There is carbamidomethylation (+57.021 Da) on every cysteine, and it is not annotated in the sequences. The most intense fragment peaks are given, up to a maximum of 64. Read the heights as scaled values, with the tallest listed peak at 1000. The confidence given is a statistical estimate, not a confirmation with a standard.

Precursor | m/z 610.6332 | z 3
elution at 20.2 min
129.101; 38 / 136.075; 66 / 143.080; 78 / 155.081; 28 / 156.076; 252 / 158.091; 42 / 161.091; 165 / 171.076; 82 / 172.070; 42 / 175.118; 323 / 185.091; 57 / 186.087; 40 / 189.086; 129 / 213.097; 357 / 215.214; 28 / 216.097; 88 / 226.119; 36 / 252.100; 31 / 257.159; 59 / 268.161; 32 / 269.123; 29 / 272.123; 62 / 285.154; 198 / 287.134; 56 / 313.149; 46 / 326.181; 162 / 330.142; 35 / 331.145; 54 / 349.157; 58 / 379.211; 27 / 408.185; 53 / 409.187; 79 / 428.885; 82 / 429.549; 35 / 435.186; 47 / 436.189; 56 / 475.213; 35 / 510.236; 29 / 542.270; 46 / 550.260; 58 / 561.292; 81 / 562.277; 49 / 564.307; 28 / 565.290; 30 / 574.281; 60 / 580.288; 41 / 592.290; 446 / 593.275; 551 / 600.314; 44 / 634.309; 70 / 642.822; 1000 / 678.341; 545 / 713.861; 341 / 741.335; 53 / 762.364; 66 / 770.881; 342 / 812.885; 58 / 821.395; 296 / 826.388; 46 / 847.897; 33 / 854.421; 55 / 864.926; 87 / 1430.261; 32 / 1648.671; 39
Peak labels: 175.118 y1 +R | 642.822 y11^2 | 678.341 y12^2 +A | 713.861 y13^2 +A | 770.881 y14^2 +N | 864.926 y16^2 +ST | 189.086 b2 +TS | 475.213 b5 +TNA | 158.091 y1-NH3 | 634.309 y11-NH3^2 | 762.364 y14-NH3^2 | 812.885 y15-NH3^2 | 171.076 b2-H2O | 272.123 b3-H2O | 161.091 a2 | 143.080 internal AA | 186.087 internal NA | 216.097 internal TN | 226.119 internal PQ | 269.123 internal TNA-H2O | 287.134 internal TNA | 313.149 internal PQS
Best candidate: TSTNAAPQSSERPAWAR (99%)
Mods: none; Chemical formula: C76H120N26O27; Calculated monoisotopic mass: 1828.8816 Da; Error: -2.1 ppm; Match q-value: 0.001; From protein: GYF domain-containing protein gyf-1 (gyf-1, Q09237); Location: 312-328; Order not shown by the fragments: P7-A16

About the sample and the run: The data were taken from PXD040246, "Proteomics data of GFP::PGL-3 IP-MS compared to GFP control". The sample was obtained from Caenorhabditis elegans. The digestion used trypsin. Precursors were fragmented using HCD; instrument: Orbitrap Exploris 480.